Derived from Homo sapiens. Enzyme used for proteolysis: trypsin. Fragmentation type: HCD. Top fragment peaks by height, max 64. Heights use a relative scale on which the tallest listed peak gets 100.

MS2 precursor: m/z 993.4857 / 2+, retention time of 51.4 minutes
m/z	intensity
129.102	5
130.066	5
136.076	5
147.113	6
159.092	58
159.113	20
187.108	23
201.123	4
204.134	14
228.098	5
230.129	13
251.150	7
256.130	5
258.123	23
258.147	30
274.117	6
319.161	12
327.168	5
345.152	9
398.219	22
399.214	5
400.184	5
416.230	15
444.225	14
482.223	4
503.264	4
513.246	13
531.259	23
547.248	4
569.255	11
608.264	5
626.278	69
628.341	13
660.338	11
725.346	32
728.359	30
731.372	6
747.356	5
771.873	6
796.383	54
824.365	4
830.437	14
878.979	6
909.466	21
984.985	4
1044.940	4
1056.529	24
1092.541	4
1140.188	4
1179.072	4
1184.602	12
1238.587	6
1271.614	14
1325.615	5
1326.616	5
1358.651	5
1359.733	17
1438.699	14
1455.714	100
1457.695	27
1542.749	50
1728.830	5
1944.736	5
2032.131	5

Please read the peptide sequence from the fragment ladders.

Precursor m/z = 993.4857, charge = 2+, neutral mass = 1984.957 Da.

y ladder, starting at 19.018 for water plus a proton, read from the C-terminus:
y1 147.113: +128.095 = K
y2 204.134: +57.021 = G
y3 319.161: +115.027 = D
y4 482.223: +163.062 = Y
y5 569.255: +87.032 = S
y6 626.278: +57.023 = G
y7 725.346: +99.068 = V
y8 796.383: +71.037 = A
y9 909.466: +113.083 = L/I
y10 1056.529: +147.063 = F
y11 1184.602: +128.073 = Q
y13 1358.651: +174.049 = perhaps S + S
y14 1455.714: +97.063 = P
y15 1542.749: +87.035 = S
y16 1728.830: +186.081 = W
Taking the last y ion from MH+ leaves 257.13 = tentatively A + W, or E + K, or R + T, order unknown

Starting from a proton (1.007), the b series reads from the N-terminus:
b2 187.108: +186.101 = tentatively S + V, order unknown
b3 258.147: +71.039 = A
b4 444.225: +186.078 = W
b5 531.259: +87.034 = S

The steps fix <186.101>AWSP<174.049>QFLAVGSYDGK, where a mass stands for residues that they leave open. L is written for L/I.

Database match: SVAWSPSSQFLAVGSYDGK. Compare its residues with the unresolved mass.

SV accounts for the 186.101 gap (calc. 186.100).
SS accounts for the 174.049 gap (calc. 174.064).
The whole peptide comes to 1984.953 Da, against 1984.957 measured.

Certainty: 99%
Fragment assignments:
- y1-H2O, 129.10
- Imm-Y, 136.08
- y1, 147.11
- Imm-W, 159.09
- a2, 159.11
- b2, 187.11
- y2, 204.13
- internal-AW-CO, 230.13
- internal-AW, 258.12
- b3, 258.15
- internal-WS, 274.12
- y3, 319.16
- internal-PSSQ, 400.18
- a4, 416.23
- b4, 444.23
- y4, 482.22
- a5, 503.26
- b5-H2O, 513.25
- b5, 531.26
- internal-PSSQF, 547.25
- y5, 569.26
- y6-H2O, 608.26
- y6, 626.28
- internal-PSSQFL, 660.34
- y7, 725.35
- y14++, 728.36
- y15++, 771.87
- y8, 796.38
- y9, 909.47
- prec-NH3++, 984.99
- y10, 1056.53
- y11, 1184.60
- y12, 1271.61
- y13, 1358.65
- y14-NH3, 1438.70
- y14, 1455.71
- y15, 1542.75
- y16, 1728.83